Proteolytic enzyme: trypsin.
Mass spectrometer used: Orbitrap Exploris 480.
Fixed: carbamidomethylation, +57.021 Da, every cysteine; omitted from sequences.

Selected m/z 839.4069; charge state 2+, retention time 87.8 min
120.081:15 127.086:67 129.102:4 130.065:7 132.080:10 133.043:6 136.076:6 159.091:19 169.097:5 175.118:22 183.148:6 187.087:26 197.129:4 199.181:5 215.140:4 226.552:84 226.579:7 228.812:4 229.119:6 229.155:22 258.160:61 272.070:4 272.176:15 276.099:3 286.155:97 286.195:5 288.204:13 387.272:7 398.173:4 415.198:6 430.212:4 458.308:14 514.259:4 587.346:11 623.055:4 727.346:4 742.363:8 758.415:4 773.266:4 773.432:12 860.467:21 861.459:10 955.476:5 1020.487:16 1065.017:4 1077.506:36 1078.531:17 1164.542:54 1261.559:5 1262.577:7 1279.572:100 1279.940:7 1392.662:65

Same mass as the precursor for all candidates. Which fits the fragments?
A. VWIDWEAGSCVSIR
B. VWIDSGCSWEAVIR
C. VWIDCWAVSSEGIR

Select B (VWIDSGCSWEAVIR).

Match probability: 0.99
Interpreted peaks: 133.043: imm C(cam), 159.091: imm W, 175.118: y1, 229.119: int(ID), 258.160: a2, 286.155: b2, 288.204: y2, 387.272: y3, 415.198: int(WID), 458.308: y4, 514.259: b4, 587.346: y5, 773.432: y6, 860.467: y7, 1020.487: y8, 1077.506: y9, 1164.542: y10, 1261.559: y11-H2O, 1279.572: y11, 1392.662: y12